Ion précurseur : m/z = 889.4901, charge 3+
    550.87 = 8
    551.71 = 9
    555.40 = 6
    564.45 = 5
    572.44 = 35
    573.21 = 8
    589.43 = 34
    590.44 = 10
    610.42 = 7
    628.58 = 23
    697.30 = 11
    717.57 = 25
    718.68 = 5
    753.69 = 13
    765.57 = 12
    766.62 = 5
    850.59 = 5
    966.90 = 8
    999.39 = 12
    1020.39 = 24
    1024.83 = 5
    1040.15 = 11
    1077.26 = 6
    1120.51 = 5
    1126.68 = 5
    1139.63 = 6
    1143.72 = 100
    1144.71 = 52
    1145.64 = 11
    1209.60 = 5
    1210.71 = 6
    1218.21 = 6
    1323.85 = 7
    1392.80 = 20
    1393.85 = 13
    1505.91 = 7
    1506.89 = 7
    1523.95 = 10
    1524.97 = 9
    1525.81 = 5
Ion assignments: 589.43 -> y5, 717.57 -> y6 +Q, 1143.72 -> y10, 1020.39 -> y19++, 1120.51 -> y21++ +SL, 628.58 -> b7, 1024.83 -> b11, 1139.63 -> b12 +D, 1210.71 -> b13 +A, 1323.85 -> b14 +L, 1523.95 -> b16 +SI, 1218.21 -> b24++, 1126.68 -> y10-NH3, 610.42 -> b7-H2O, 1392.80 -> b15-H2O, 1505.91 -> b16-H2O, 753.69 -> b16-H2O++, 590.44 -> y5 isotope, 718.68 -> y6 isotope, 1144.71 -> y10 isotope, 1393.85 -> b15-H2O isotope, 1506.89 -> b16-H2O isotope, 1524.97 -> b16 isotope
Proposed peptides:
1. LGGVTSLPDLADALSIPASK[Carbamyl]QPFLGR (prob. 40%)
Measured neutral mass: 2665.448 Da

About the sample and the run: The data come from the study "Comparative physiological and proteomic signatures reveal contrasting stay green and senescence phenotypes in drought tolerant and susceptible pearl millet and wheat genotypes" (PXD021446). Species in the dataset: Triticum aestivum and [Pennisetum] glaucum subsp. monodii. Comparative physiological and proteomic study of drought stress responses in drought-tolerant and susceptible genotypes of pearl millet (843-22B, ICTP8203) and wheat (White Fife, TRI 5630). Roots, leaves and seeds were collected from well-watered control and drought-stressed plants with four biological replicates per condition to define stay-green and senescence proteome signatures. Recorded for this sample: extract: total protein, SDS-PAGE pre-fractionated, in-gel tryptic digest. Digestion enzyme: trypsin. The measurements used LTQ Orbitrap Elite as the mass spectrometer and CID for fragmentation. Fragments were measured at unit resolution, so match them within 0.5 m/z.